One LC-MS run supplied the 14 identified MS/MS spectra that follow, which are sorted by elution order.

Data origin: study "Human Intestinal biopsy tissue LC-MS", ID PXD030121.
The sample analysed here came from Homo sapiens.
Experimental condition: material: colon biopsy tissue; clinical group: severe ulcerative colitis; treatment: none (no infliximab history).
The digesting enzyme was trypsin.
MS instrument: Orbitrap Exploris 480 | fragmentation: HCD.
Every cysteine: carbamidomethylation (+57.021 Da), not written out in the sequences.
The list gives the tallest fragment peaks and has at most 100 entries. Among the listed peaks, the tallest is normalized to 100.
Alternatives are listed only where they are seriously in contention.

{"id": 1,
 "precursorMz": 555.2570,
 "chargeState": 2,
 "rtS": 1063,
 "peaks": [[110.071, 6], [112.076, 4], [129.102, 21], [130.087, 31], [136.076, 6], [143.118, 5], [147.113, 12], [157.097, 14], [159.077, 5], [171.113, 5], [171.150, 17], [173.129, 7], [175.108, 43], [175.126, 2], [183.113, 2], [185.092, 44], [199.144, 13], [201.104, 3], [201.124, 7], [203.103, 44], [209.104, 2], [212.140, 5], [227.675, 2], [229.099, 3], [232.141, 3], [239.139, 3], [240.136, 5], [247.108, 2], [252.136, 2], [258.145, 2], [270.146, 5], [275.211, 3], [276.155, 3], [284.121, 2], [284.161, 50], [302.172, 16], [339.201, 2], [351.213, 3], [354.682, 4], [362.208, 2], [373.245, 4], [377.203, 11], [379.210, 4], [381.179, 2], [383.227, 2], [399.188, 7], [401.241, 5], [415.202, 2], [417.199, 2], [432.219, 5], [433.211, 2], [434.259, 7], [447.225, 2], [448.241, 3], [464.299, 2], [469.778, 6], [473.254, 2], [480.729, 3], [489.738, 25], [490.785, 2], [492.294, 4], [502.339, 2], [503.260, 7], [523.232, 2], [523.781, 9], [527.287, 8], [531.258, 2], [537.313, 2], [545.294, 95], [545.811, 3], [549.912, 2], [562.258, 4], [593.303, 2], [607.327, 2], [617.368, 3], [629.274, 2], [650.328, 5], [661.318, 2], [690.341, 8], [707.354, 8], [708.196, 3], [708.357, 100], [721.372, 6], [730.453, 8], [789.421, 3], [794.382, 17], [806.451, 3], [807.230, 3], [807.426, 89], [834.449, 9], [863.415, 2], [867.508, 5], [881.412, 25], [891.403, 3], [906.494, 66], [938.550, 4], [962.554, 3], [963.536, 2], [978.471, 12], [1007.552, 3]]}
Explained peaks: y2 = 232.141; y4 = 432.219; y5 = 503.260; y5 2+ = 252.136; y6 = 650.328; y7 = 707.354; y8 = 794.382; y9 = 881.412; y10 = 978.471; y10 2+ = 489.738; b2 = 229.099; y9-H2O = 863.415; y10-H2O 2+ = 480.729; a2 = 201.104
Best hit: MPSSGFAAEGR
Assignment confidence: fairly confident
Modifications: none
Intensity explained: 11%

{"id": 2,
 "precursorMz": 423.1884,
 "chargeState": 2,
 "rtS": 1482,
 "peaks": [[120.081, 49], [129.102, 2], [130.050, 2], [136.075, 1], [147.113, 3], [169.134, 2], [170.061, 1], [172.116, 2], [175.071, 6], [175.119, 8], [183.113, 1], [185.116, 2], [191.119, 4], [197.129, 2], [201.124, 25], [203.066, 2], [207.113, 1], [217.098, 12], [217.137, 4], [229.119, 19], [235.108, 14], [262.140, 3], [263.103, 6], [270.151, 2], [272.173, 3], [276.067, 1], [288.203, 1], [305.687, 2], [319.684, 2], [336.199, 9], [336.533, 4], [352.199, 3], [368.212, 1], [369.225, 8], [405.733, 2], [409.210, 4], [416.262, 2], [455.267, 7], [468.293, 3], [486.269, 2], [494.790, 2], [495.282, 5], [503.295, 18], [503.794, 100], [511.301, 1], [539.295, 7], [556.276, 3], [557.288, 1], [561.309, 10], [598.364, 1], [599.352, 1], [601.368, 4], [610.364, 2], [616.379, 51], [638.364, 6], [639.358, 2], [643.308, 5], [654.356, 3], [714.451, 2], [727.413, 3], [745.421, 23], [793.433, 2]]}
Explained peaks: y1 = 147.113; y2 = 262.140; y3 = 409.210; y4 = 556.276; y5 = 643.308; b2 = 203.066; y1-H2O = 129.102; a2 = 175.071; F immonium = 120.081
Best hit: DSSFFDK
Assignment confidence: confident
Modifications: none
Intensity explained: 16%

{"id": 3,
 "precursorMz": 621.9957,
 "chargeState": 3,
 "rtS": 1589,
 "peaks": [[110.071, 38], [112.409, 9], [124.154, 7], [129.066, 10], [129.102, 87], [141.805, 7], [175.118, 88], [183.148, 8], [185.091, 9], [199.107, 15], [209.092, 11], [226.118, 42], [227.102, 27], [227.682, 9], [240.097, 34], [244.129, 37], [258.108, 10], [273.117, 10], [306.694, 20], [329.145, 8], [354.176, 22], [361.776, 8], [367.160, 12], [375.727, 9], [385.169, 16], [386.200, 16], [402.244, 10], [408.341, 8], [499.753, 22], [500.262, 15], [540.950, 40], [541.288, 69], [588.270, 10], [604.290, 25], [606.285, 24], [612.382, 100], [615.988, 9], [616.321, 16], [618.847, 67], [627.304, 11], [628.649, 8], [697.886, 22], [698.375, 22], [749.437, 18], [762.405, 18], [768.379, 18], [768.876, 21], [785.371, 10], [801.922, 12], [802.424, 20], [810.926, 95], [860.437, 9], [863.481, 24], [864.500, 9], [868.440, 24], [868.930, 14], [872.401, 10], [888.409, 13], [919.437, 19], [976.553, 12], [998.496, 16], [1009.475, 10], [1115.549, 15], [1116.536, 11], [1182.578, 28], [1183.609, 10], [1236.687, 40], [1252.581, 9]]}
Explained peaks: y1 = 175.118; y4 = 402.244; y6 = 612.382; y6 2+ = 306.694; y7 = 749.437; y8 = 863.481; y11 = 1236.687; y11 2+ = 618.847; y13 2+ = 697.886; y14 2+ = 762.405; y15 2+ = 810.926; y15 3+ = 540.950; y16 2+ = 868.440; b2 = 244.129; b8 = 888.409; b11 = 1252.581; y15-H2O 2+ = 801.922; b2-H2O = 226.118; b2-NH3 = 227.102; prec-H2O 3+ = 615.988; prec-NH3 3+ = 616.321; int(TP) = 199.107; int(PEGT) = 385.169; H immonium = 110.071; y15 3+ isotope = 541.288; y15-H2O 2+ isotope = 802.424
Best hit: KDPEGTPYINHPIGVAR
Assignment confidence: confident
Modifications: none
Intensity explained: 58%

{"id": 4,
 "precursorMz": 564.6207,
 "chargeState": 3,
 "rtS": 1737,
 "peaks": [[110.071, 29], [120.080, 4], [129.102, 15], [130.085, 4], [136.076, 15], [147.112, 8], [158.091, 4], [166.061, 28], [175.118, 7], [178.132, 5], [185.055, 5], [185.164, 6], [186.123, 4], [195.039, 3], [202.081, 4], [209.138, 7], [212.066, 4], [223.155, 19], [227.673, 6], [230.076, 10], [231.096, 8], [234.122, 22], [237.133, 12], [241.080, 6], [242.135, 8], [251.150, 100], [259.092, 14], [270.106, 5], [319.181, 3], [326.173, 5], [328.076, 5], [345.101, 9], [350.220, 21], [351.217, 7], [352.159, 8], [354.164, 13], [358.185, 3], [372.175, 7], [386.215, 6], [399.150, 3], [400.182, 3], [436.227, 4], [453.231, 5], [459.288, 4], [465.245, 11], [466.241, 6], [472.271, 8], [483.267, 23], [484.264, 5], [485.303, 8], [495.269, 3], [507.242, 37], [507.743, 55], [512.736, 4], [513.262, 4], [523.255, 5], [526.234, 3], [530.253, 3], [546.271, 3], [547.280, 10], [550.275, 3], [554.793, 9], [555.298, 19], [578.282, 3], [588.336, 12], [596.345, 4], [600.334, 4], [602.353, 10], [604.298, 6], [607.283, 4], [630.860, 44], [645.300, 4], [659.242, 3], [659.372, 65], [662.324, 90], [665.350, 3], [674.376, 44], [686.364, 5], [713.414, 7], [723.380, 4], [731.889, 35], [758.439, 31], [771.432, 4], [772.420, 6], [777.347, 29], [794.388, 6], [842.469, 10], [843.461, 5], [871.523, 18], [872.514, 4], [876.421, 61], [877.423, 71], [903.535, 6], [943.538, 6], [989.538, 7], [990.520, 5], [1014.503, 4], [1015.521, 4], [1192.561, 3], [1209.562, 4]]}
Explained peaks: y1 = 175.118; y4 = 386.215; y5 = 483.267; y5 2+ = 242.135; y6 = 596.345; y9 = 903.535; y12 2+ = 602.353; y13 2+ = 630.860; y14 2+ = 674.376; y15 2+ = 731.889; b2 = 230.076; b3 = 345.101; b12 = 1209.562; y1-NH3 = 158.091; y5-NH3 = 466.241; y15-NH3 2+ = 723.380; b2-H2O = 212.066; b3-NH3 = 328.076; b12-NH3 = 1192.561; b13-NH3 2+ = 645.300; a2 = 202.081
Best hit: DNDSGGSRPPLLPPGGR
Assignment confidence: confident
Modifications: none
Intensity explained: 19%
Probably mixed in: EELVAEQALK, charge 2, m/z 565.31; its peaks: y1 = 147.112; b2 = 259.092; b3 = 372.175; y4 = 459.288; y6 = 659.372; y7 = 758.439; y8 = 871.523

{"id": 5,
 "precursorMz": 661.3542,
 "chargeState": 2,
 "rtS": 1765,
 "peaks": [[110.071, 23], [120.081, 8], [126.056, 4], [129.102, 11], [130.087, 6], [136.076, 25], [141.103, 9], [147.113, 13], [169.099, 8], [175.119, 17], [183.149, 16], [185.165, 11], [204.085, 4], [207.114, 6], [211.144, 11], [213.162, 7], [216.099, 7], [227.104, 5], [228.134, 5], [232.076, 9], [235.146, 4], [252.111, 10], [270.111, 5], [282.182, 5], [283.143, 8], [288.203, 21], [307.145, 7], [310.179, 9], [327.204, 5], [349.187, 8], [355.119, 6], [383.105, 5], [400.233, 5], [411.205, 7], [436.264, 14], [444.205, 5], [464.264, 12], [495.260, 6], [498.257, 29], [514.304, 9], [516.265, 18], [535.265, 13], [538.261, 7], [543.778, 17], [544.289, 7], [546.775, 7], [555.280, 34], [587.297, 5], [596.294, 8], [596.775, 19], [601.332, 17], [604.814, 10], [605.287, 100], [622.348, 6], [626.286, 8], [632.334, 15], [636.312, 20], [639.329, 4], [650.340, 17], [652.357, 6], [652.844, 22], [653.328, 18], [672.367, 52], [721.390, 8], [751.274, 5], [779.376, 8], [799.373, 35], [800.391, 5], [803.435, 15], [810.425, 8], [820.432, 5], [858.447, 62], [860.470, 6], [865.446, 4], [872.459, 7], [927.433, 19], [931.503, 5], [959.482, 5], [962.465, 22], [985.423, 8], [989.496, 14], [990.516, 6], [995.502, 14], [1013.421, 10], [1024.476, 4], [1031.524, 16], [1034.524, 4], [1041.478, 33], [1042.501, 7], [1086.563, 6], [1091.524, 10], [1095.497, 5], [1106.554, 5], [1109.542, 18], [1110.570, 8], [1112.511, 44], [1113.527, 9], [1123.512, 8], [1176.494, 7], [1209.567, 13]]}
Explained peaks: y1 = 175.119; y2 = 288.203; y4 = 514.304; y5 = 601.332; y6 = 672.367; y7 = 858.447; y8 = 995.502; y8 2+ = 498.257; y9 = 1109.542; y9 2+ = 555.280; y10 2+ = 604.814; b2 = 213.162; b3 = 327.204; b4 = 464.264; b5 = 650.340; b6 = 721.390; b9 = 1034.524; y9-H2O = 1091.524; y9-NH3 2+ = 546.775; y10-NH3 2+ = 596.294; b3-NH3 = 310.179; b5-H2O = 632.334; a2 = 185.165; a5 = 622.348; prec-H2O 2+ = 652.357; prec-NH3 2+ = 652.844; H immonium = 110.071
Best hit: IVNHWASPELR
Assignment confidence: confident
Modifications: none
Intensity explained: 35%
Probably mixed in: LPANQYTWSSR, charge 2, m/z 661.83; its peaks: b2 = 211.144; b3 = 282.182; y3 = 349.187; y4 = 535.265; y5 = 636.312; y6 = 799.373; y7 = 927.433; y8 = 1041.478; y9 = 1112.511; y10 = 1209.567

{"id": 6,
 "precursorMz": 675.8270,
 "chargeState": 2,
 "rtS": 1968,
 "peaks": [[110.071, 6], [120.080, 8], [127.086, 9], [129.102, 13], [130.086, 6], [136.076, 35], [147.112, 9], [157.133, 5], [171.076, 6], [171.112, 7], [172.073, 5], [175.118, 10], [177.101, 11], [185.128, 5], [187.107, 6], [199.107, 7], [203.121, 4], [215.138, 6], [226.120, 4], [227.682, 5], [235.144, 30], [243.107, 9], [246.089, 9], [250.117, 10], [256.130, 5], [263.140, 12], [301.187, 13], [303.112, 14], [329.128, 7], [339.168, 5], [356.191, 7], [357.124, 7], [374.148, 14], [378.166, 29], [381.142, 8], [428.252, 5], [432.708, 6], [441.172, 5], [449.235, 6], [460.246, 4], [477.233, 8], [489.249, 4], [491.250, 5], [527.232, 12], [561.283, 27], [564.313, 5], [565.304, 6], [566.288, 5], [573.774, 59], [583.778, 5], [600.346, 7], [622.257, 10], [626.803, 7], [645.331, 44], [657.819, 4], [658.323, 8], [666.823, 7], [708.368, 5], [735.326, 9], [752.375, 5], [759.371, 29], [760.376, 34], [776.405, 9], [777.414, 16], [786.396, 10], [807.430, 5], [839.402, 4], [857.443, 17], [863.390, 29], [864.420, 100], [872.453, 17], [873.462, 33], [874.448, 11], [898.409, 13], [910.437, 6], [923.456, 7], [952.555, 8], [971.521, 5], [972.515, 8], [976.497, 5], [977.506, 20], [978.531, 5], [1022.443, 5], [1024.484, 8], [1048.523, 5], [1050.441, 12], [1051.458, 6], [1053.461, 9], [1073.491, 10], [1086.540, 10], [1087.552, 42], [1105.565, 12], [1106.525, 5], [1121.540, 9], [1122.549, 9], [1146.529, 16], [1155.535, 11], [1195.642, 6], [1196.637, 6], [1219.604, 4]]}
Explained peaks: y1 = 175.118; y5 = 565.304; y8 = 864.420; y8 2+ = 432.708; y9 = 977.506; y9 2+ = 489.249; y10 = 1048.523; y11 = 1105.565; y12 = 1219.604; b2 = 246.089; b3 = 303.112; b4 = 374.148; y11-H2O = 1087.552; b4-NH3 = 357.124; prec-H2O 2+ = 666.823; int(NGA) = 243.107; int(NGAL) = 356.191; Y immonium = 136.076
Best hit: MNGALPSDAVGYR
Assignment confidence: confident
Modifications: none
Intensity explained: 26%
Probably mixed in: YVDVLNPSGTQR, charge 2, m/z 674.85; its peaks: b2 = 263.140; b3 = 378.166; b4 = 477.233; y6 = 645.331; y7 = 759.371; y8 = 872.453; y9 = 971.521

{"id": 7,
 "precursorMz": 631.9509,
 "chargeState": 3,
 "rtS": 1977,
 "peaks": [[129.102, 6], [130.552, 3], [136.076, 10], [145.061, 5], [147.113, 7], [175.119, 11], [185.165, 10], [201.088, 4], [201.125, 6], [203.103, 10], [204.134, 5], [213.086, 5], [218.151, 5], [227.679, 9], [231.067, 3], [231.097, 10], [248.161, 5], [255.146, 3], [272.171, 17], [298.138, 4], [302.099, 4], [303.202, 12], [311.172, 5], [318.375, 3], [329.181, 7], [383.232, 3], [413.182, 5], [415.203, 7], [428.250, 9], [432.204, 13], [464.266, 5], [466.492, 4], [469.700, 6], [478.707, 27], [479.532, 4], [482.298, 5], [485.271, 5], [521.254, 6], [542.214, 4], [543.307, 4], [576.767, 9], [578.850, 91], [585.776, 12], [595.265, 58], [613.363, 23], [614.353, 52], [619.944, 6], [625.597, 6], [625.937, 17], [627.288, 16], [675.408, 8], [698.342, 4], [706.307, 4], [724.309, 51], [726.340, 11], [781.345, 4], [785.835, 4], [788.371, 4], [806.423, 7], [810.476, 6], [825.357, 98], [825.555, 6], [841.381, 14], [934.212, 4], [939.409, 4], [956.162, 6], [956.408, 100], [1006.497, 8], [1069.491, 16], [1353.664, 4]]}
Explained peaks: y1 = 175.119; y2 = 272.171; y3 = 432.204; y4 = 595.265; y4 2+ = 298.138; y5 = 724.309; y6 = 825.357; y6 2+ = 413.182; b2 = 145.061; b4 = 415.203; b6 = 627.288; b8 = 841.381; b9 = 956.408; b9 2+ = 478.707; b10 = 1069.491; b11 2+ = 585.776; y2-NH3 = 255.146; b9-H2O 2+ = 469.700; b11-H2O 2+ = 576.767; int(TE-CO) = 203.103; int(PD) = 213.086; int(TE) = 231.097; int(PDVDD) = 542.214; Y immonium = 136.076
Best hit: SGNRPDVDDITEYCPR
Assignment confidence: confident
Modifications: only the fixed ones
Intensity explained: 55%

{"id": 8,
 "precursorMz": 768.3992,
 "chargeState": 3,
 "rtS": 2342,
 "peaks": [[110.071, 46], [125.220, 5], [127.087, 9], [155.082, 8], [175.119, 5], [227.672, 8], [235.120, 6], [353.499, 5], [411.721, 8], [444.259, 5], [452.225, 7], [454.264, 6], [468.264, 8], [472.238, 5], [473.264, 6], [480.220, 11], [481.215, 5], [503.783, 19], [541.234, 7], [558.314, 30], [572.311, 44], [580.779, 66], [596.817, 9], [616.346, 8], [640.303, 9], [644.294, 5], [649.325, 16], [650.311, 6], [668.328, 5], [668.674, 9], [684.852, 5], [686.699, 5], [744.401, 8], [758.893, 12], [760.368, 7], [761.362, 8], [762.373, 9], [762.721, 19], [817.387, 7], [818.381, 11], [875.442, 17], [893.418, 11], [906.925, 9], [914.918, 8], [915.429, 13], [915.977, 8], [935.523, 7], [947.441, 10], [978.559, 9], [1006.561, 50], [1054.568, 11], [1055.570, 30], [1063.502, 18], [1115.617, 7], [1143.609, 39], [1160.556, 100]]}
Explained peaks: y1 = 175.119; y5 = 616.346; y6 = 744.401; y7 = 875.442; y9 = 1063.502; y10 = 1160.556; y10 2+ = 580.779; b8 2+ = 411.721; b9 = 935.523; b9 2+ = 468.264; b10 = 1006.561; b10 2+ = 503.783; b11 = 1143.609; b11 2+ = 572.311; y11-H2O 2+ = 640.303; y14-NH3 2+ = 761.362; a10 = 978.559; a11 = 1115.617; prec-NH3 3+ = 762.721; int(PG-CO) = 127.087; int(PG) = 155.082; int(HP) = 235.120; H immonium = 110.071
Best hit: RPLGHGFGLAHPGMMQELQAR
Assignment confidence: fairly confident
Modifications: none
Intensity explained: 63%

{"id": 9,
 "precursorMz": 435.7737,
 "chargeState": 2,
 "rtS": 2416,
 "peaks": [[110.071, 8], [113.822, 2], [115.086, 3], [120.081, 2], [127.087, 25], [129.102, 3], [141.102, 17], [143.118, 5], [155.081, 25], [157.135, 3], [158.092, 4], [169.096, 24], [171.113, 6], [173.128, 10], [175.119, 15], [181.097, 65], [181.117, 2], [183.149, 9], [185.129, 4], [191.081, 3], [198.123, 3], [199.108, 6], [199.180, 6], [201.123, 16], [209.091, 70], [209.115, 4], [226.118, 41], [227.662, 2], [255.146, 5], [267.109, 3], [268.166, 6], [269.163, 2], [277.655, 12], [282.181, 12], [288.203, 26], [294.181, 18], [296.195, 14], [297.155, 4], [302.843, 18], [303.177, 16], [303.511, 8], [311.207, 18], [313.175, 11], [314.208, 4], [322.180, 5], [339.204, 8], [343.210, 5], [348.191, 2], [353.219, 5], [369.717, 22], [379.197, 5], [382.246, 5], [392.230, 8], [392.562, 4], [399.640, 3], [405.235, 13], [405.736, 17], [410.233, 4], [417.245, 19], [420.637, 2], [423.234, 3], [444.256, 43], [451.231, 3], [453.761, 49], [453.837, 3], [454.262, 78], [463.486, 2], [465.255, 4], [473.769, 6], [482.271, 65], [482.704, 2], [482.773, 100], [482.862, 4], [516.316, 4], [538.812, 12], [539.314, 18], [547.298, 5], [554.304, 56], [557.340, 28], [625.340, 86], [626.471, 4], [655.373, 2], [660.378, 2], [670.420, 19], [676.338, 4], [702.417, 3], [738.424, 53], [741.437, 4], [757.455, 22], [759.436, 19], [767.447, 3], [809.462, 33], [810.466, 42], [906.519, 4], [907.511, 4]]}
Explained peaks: y1 = 175.119; y3 = 343.210; y4 = 444.256; y5 = 557.340; y6 = 670.420; y7 = 757.455; b2 = 201.123; b3 = 314.208; y1-NH3 = 158.092; y2-NH3 = 255.146; b3-H2O = 296.195; a2 = 173.128
Best hit: LSLITAPR
Assignment confidence: fairly confident
Modifications: none
Intensity explained: 12%
Probably mixed in: EPLGPALAHELR, charge 3, m/z 434.91; its peaks: y2 = 288.203; y3 = 417.245; y4 = 554.304; y5 = 625.340; y6 = 738.424; y7 = 809.462; y8 = 906.519

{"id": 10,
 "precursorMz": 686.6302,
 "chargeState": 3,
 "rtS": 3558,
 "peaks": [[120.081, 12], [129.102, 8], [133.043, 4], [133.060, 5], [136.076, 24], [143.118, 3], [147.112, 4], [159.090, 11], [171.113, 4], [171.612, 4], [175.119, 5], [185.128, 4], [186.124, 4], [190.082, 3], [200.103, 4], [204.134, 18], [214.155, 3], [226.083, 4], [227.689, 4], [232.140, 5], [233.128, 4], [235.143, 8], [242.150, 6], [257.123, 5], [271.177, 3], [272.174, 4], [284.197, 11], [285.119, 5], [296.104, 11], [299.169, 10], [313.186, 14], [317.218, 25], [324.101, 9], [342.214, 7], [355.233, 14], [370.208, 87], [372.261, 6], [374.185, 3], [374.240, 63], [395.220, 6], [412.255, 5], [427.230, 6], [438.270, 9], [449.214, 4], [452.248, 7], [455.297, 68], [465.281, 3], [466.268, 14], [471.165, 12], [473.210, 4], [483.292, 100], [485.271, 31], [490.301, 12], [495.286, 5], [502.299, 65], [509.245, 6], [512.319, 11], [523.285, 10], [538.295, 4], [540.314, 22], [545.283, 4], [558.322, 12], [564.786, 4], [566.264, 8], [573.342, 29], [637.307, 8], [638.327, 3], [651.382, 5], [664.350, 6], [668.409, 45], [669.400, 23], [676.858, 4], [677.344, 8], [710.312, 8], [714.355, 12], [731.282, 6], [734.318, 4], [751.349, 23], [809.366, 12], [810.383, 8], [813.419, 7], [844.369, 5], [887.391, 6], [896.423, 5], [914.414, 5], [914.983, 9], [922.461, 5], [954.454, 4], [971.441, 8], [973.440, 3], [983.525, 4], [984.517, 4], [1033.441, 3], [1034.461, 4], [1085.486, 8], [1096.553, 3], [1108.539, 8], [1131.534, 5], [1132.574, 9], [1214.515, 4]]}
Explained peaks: y1 = 175.119; y2 = 232.140; y4 = 509.245; y5 = 637.307; y6 = 751.349; y7 = 914.414; y8 = 971.441; y9 = 1085.486; y10 = 1214.515; b2 = 324.101; b3 = 471.165; b5 = 731.282; b6 = 844.369; y6-NH3 = 734.318; a1 = 133.043; a2 = 296.104; F immonium = 120.081; Y immonium = 136.076
Best hit: CYFPYLENGYNQNYGR
Assignment confidence: fairly confident
Modifications: only the fixed ones
Intensity explained: 13%

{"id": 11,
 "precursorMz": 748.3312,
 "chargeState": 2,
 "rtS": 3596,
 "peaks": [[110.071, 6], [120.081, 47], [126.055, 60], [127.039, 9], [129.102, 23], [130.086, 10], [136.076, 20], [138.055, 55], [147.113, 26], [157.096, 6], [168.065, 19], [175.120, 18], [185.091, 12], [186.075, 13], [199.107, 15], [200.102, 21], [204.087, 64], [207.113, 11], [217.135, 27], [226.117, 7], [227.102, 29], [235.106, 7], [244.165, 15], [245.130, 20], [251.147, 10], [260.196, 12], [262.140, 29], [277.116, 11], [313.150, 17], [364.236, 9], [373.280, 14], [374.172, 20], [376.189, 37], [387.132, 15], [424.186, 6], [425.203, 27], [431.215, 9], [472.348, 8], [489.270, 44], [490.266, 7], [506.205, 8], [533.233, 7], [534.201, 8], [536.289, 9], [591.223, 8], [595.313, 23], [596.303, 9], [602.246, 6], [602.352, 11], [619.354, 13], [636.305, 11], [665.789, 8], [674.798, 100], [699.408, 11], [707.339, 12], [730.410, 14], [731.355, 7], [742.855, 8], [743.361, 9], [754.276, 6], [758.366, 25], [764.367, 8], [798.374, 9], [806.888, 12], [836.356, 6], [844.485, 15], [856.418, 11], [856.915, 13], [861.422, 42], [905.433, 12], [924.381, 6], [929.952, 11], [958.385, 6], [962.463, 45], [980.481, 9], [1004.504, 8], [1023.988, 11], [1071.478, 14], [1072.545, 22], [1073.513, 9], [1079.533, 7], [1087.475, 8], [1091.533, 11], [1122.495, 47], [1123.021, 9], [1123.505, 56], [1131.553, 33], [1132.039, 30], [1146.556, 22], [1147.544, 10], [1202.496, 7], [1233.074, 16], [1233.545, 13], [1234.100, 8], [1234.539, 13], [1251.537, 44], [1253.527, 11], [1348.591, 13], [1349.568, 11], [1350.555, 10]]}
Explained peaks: y1 = 147.113; y2 = 262.140; y3 = 425.203; y5 = 595.313; y6 = 758.366; y7 = 905.433; y8 = 962.463; y9 = 1122.495; y10 = 1251.537; y11 = 1348.591; y11 2+ = 674.798; b2 = 245.130; b3 = 374.172; b4 = 534.201; b5 = 591.223; b8 = 958.385; b9 = 1071.478; b10 = 1234.539; b11 = 1349.568; y1-H2O = 129.102; y1-NH3 = 130.086; y10-H2O = 1233.545; y11-H2O 2+ = 665.789; a2 = 217.135; a4 = 506.205; int(PEC) = 387.132; F immonium = 120.081; Y immonium = 136.076; y9 isotope = 1123.505
Best hit: FPECGFYGLYDK
Assignment confidence: confident
Modifications: only the fixed ones
Intensity explained: 40%

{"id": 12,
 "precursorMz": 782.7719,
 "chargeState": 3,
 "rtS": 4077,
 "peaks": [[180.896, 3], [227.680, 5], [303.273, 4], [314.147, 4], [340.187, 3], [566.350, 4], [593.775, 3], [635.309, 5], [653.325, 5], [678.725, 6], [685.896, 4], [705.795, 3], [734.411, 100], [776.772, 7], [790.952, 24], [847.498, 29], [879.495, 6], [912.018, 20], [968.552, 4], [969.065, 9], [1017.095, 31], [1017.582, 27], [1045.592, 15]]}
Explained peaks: y15 2+ = 685.896; y16 2+ = 734.411; y17 2+ = 790.952; y18 2+ = 847.498; y19 2+ = 912.018; y20 2+ = 968.552; y21 2+ = 1017.095; y22 2+ = 1045.592; b5 = 314.147; b8 = 653.325; b10 = 879.495; b8-H2O = 635.309; prec-H2O 3+ = 776.772; int(PLE) = 340.187
Best hit: AGGAGPLELLPGGPARPLGPGPAAPR
Assignment confidence: fairly confident
Modifications: none
Intensity explained: 80%

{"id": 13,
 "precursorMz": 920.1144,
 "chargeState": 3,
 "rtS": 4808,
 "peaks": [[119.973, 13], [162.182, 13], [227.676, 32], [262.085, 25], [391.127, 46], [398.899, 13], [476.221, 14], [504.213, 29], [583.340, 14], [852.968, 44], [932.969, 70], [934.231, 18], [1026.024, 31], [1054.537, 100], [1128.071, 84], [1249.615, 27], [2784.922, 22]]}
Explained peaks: y10 2+ = 583.340; y15 2+ = 852.968; y17 2+ = 1026.024; y18 2+ = 1054.537; y19 2+ = 1128.071; b2 = 262.085; b3 = 391.127; b4 = 504.213; a4 = 476.221
Best hit: TCEIFGWCPVEVDDDIPRPALLR
Assignment confidence: fairly confident
Modifications: only the fixed ones
Intensity explained: 65%

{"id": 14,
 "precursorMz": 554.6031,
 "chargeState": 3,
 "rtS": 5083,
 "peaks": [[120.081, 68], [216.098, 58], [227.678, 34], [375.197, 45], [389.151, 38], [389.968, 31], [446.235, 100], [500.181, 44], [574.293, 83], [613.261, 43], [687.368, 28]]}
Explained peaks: y3 = 375.197; y4 = 446.235; y5 = 574.293; y6 = 687.368; b4 = 500.181; b5 = 613.261; int(SQ) = 216.098; F immonium = 120.081
Best hit: [Gln->pyro-Glu]-QMEQISQFLQAAER
Assignment confidence: fairly confident
Modifications: cyclisation to pyroglutamate on the N-terminus
Intensity explained: 82%